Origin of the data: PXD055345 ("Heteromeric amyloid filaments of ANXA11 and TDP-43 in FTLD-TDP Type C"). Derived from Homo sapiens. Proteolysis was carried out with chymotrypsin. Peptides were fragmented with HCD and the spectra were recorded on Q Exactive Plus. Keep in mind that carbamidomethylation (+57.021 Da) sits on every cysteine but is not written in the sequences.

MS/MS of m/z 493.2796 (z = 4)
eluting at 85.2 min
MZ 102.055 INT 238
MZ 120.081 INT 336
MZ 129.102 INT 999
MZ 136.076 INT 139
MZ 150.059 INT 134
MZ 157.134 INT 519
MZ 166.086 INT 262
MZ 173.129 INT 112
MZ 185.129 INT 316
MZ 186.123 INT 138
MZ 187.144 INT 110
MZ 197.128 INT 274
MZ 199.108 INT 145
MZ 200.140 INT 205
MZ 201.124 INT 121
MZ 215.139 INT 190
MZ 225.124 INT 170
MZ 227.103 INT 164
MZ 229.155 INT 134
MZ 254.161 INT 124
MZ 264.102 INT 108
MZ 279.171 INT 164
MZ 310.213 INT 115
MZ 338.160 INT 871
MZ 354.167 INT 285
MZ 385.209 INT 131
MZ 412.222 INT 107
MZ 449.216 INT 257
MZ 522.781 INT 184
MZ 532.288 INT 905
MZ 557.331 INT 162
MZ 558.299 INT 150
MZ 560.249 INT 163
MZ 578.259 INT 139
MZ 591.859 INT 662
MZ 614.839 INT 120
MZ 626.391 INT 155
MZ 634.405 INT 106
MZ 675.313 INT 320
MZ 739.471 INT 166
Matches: {"ALAKIEIKLSDIPEGKNM": "firm, 99%"}
Monoisotopic mass: 1969.0918 Da
Precursor mass error: -1.3 ppm
Explained intensity: 41%
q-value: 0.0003
Observed mass: 1969.089 Da
Peptide ends: one end was not made by the enzyme
Peaks accounted for:
MZ 102.055 INT 238 = imm E
MZ 120.081 INT 336 = ?
MZ 129.102 INT 999 = ?
MZ 136.076 INT 139 = ?
MZ 150.059 INT 134 = y1
MZ 157.134 INT 519 = a2
MZ 166.086 INT 262 = ?
MZ 173.129 INT 112 = ?
MZ 185.129 INT 316 = b2
MZ 186.123 INT 138 = ?
MZ 187.144 INT 110 = ?
MZ 197.128 INT 274 = ?
MZ 199.108 INT 145 = ?
MZ 200.140 INT 205 = ?
MZ 201.124 INT 121 = ?
MZ 215.139 INT 190 = ?
MZ 225.124 INT 170 = ?
MZ 227.103 INT 164 = ?
MZ 229.155 INT 134 = ?
MZ 254.161 INT 124 = ?
MZ 264.102 INT 108 = y2
MZ 279.171 INT 164 = ?
MZ 310.213 INT 115 = ?
MZ 338.160 INT 871 = y6 2+
MZ 354.167 INT 285 = ?
MZ 385.209 INT 131 = ?
MZ 412.222 INT 107 = internal PEGK
MZ 449.216 INT 257 = y4
MZ 522.781 INT 184 = ?
MZ 532.288 INT 905 = ?
MZ 557.331 INT 162 = ?
MZ 558.299 INT 150 = ?
MZ 560.249 INT 163 = y5-H2O
MZ 578.259 INT 139 = y5
MZ 591.859 INT 662 = b11 2+
MZ 614.839 INT 120 = ?
MZ 626.391 INT 155 = b6
MZ 634.405 INT 106 = ?
MZ 675.313 INT 320 = y6
MZ 739.471 INT 166 = b7